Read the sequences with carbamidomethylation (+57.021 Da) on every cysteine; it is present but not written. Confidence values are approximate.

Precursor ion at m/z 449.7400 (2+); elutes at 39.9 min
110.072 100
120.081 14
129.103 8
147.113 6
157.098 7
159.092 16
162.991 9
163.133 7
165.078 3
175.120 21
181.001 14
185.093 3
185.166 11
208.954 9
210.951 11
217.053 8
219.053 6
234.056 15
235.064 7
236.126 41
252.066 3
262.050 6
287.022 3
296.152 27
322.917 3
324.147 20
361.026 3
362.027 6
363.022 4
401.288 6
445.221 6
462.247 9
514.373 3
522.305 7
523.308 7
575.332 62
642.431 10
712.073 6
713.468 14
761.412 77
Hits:
- HWLWTR (90%)
Error: +5.0 ppm; Intensity explained: 56%; Bond coverage: 4 of 5; Organism: Homo sapiens; Residues the ladder does not order: W4-T5
Identified fragments: 110.072 = imm. H; 159.092 = imm. W; 175.120 = y1; 296.152 = a2; 324.147 = b2; 445.221 = y3-NH3; 462.247 = y3; 575.332 = y4; 761.412 = y5

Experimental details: The analysed material came from Homo sapiens. Recorded for this sample: strain: HEK293; material: cells; fraction: 12. Protein cleavage by trypsin. Peptide fragmentation: HCD.